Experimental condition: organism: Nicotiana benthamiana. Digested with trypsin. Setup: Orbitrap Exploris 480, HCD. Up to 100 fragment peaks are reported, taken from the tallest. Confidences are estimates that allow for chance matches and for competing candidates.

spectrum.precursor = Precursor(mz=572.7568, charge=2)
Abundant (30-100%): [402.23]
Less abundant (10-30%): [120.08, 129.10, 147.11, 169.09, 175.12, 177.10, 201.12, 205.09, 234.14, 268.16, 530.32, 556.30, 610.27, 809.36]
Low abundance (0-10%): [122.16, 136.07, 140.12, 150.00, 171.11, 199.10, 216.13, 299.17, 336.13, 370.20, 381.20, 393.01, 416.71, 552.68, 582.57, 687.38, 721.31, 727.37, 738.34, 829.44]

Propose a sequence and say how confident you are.
#1 GFMAQGGDFSK (prob. 99%)

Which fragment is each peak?
- 147.11: y1
- 234.14: y2
- 381.20: y3
- 610.27: y6
- 738.34: y7
- 809.36: y8
- 205.09: b2
- 336.13: b3
- 129.10: y1-H2O
- 216.13: y2-H2O
- 721.31: y7-NH3
- 177.10: a2
- 120.08: imm. F

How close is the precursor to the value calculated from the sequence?
Using the theoretical m/z of 572.7582, one obtains an error of -2.5 ppm.